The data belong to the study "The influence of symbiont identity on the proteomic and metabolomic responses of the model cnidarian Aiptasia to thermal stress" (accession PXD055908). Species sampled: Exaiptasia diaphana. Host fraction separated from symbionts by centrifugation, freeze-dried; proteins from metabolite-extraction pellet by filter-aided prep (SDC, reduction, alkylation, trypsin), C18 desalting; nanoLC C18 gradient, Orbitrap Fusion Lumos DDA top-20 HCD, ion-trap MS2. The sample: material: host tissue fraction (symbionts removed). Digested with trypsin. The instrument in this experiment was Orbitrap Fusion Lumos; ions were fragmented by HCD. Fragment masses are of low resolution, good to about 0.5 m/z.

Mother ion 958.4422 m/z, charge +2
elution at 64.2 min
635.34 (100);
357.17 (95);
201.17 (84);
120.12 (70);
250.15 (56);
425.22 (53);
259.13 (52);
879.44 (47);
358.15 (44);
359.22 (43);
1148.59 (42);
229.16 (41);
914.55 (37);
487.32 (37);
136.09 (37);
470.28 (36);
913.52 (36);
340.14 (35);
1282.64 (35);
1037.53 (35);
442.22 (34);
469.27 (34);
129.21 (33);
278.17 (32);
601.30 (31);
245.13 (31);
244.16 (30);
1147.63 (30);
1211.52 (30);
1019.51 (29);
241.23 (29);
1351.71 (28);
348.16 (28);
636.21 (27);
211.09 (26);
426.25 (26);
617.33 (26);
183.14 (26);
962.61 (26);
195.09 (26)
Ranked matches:
  EVEEFAGKFPM(ox)PGSDIF	0.90
PTMs: oxidation on M11; Molecular formula: C88H126N18O28S; Theoretical neutral mass: 1914.8710 Da; Matched intensity: 41%; Backbone bonds with an ion: 6 of 16; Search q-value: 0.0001; Source protein: Serine hydroxymethyltransferase (A0A913XLG8); Residues: 456-472; Neutral mass: 1914.870 Da; Order not shown by the fragments: E1-V2, G7-F9, P10-M11, P12-F17
Explained peaks:
635.34 (100) (y6+);
357.17 (95) (unknown);
201.17 (84) (a2+);
120.12 (70) (Imm-F);
250.15 (56) (unknown);
425.22 (53) (unknown);
259.13 (52) (unknown);
879.44 (47) (y8+);
358.15 (44) (unknown);
359.22 (43) (unknown);
1148.59 (42) (unknown);
229.16 (41) (b2+);
914.55 (37) (unknown);
487.32 (37) (b4+);
136.09 (37) (unknown);
470.28 (36) (unknown);
913.52 (36) (unknown);
340.14 (35) (b3-H2O+);
1282.64 (35) (y12+);
1037.53 (35) (b9+);
442.22 (34) (unknown);
469.27 (34) (b4-H2O+);
129.21 (33) (unknown);
278.17 (32) (unknown);
601.30 (31) (unknown);
245.13 (31) (unknown);
244.16 (30) (unknown);
1147.63 (30) (unknown);
1211.52 (30) (y11+);
1019.51 (29) (b9-H2O+);
241.23 (29) (unknown);
1351.71 (28) (unknown);
348.16 (28) (unknown);
636.21 (27) (y6+ iso1);
211.09 (26) (b2-H2O+);
426.25 (26) (unknown);
617.33 (26) (y6-H2O+);
183.14 (26) (unknown);
962.61 (26) (unknown);
195.09 (26) (unknown)